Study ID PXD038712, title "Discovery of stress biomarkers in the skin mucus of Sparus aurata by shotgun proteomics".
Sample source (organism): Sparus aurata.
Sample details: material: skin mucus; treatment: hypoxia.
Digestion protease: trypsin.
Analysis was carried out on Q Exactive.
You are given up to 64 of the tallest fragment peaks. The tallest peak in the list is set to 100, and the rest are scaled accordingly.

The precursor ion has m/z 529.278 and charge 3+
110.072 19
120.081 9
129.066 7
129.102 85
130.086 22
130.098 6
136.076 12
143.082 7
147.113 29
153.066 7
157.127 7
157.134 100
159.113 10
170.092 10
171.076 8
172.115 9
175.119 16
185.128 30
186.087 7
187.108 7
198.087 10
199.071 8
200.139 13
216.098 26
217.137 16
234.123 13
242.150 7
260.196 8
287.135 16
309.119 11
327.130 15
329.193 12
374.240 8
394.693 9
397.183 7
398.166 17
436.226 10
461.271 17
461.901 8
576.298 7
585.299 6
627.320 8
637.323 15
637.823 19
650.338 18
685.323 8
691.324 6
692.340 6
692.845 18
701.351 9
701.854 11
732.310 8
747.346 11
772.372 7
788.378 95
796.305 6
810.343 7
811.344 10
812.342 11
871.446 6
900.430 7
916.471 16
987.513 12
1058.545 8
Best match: ALQSQAAKPDDSNLK [high]
Molecular formula: C66H112N20O25
Backbone bonds with an ion: 12 of 14
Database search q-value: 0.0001
Protein: Hook microtubule-tethering protein 1 (HOOK1, A0A671VY13)
Location: 535-549
Organism: Sparus aurata
Identified fragments: a2 at 157.134, y7 at 788.378, y1-H2O at 129.102, b2 at 185.128, y1 at 147.113, int. QS at 216.098, y1-NH3 at 130.086, y12++ isotope at 637.823, y4 at 461.271, int. SQA at 287.135, y8 at 916.471, y12++ at 637.323, int. AK at 200.139, y9 at 987.513, y13++ isotope at 701.854, int. QS-H2O at 198.087, y7++ at 394.693, y13++ at 701.351, y2 at 260.196, y10 at 1058.545, y3 at 374.240, int. AA at 143.082, int. LQ at 242.150, y5 at 576.298, y6 at 691.324, y13-H2O++ at 692.340